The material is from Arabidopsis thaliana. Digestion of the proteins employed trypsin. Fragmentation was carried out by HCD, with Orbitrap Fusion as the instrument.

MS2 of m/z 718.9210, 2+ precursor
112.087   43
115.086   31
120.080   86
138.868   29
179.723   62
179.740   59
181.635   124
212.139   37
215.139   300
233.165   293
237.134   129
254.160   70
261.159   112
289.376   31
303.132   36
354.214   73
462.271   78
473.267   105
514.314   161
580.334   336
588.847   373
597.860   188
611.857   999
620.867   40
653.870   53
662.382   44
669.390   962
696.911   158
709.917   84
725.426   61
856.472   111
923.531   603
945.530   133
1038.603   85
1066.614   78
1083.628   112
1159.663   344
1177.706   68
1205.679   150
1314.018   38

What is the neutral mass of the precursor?
The neutral mass is 1435.827 Da, from (m/z − 1.00728) × 2.

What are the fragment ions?
112.09 [immonium R-NH3], 120.08 [immonium F], 215.14 [y2], 233.17 [a2], 254.16 [internal PR], 261.16 [b2], 354.21 [y3-NH3], 462.27 [y9++], 514.31 [b4], 580.33 [y11-NH3++], 588.85 [y11++], 611.86 [b11++], 653.87 [y12-NH3++], 662.38 [y12++], 709.92 [p-H2O++], 725.43 [y7], 856.47 [b8], 923.53 [y9], 1066.61 [b10], 1159.66 [y11-NH3], 1205.68 [b11-NH3]

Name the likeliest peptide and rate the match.
IFPRPTSGPLRPV (confidence 99%)

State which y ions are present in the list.
y2, y7, y9, y11 and y12.

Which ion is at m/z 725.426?
Assignment for m/z 725.426: y7, i.e. the last 7 residues (SGPLRPV), charge 1+.